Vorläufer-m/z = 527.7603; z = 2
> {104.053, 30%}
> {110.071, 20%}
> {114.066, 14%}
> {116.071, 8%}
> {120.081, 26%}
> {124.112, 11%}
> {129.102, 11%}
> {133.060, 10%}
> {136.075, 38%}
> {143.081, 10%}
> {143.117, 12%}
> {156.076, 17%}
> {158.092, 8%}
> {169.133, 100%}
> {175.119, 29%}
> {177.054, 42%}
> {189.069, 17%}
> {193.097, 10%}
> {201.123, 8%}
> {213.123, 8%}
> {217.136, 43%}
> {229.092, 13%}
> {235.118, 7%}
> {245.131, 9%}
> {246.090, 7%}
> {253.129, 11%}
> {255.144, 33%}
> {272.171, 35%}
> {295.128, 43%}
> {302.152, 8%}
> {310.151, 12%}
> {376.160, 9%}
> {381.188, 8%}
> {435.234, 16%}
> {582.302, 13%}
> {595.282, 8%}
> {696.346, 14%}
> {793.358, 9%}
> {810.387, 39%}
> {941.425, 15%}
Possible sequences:
* LMNNFYPR, 99%
Calculated mass: 1053.5066 Da | Precursor error: -0.5 ppm | Neutral mass: 1053.506 Da | Peptide ends: one end was not made by the enzyme | Residues the ladder does not order: none
Fragment annotation:
m/z 175.119: y1
m/z 272.171: y2
m/z 435.234: y3
m/z 582.302: y4
m/z 696.346: y5
m/z 810.387: y6
m/z 941.425: y7
m/z 245.131: b2
m/z 158.092: y1-NH3
m/z 255.144: y2-NH3
m/z 793.358: y6-NH3
m/z 217.136: a2
m/z 229.092: int(NN)
m/z 246.090: int(MN)
m/z 376.160: int(NNF)
m/z 104.053: immonium M
m/z 120.081: immonium F
m/z 136.075: immonium Y

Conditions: Species: Rattus norvegicus. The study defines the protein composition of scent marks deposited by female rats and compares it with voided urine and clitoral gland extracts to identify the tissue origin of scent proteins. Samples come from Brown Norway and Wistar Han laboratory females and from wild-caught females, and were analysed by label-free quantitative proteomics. Sample conditions: method: nanoLC-MS/MS, data-dependent acquisition, label-free. Cleavage enzyme: trypsin.